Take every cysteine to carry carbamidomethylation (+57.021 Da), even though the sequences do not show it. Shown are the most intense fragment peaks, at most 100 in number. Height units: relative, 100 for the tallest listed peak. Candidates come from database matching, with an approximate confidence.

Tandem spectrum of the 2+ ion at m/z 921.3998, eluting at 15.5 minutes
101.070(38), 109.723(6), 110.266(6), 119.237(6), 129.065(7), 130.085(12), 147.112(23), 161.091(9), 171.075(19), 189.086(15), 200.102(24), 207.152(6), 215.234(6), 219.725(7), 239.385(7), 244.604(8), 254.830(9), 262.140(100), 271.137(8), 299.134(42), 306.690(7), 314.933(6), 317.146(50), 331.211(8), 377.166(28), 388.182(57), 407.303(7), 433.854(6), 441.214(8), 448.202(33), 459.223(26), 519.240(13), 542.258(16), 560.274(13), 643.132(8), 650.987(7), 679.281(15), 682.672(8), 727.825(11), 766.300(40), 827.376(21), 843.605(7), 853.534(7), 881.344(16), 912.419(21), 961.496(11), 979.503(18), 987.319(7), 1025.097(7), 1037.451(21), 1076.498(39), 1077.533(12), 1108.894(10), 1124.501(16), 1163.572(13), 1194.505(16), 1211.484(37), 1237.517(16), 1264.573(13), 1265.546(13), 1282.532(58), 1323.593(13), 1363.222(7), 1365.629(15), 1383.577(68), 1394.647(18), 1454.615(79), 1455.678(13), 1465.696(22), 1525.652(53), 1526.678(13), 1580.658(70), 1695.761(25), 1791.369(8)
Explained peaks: y1 (147.112), y2 (262.140), y3 (377.166), y4 (448.202), y5 (519.240), y6 (679.281), y7 (766.300), y8 (881.344), y11 (1211.484), y12 (1282.532), y13 (1383.577), y14 (1454.615), y14++ (727.825), y15 (1525.652), b2 (189.086), b3 (317.146), b4 (388.182), b5 (459.223), b6 (560.274), b11 (1076.498), b16 (1580.658), y1-NH3 (130.085), b2-H2O (171.075), b3-H2O (299.134), b5-H2O (441.214), b6-H2O (542.258), a2 (161.091), QA internal (200.102), QAA internal (271.137), imm(Q) (101.070)
Possible sequences:
- STQAATASSRN[Deamidated]SCAADDK (confidence 99%)
Modifications: deamidation on N11; Chemical formula: C69H116N24O33S; Theoretical neutral mass: 1840.7857 Da; Taxon: Homo sapiens; Neutral mass: 1840.785 Da

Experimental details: Species of origin: Homo sapiens. For these spectra the fragmentation method was HCD.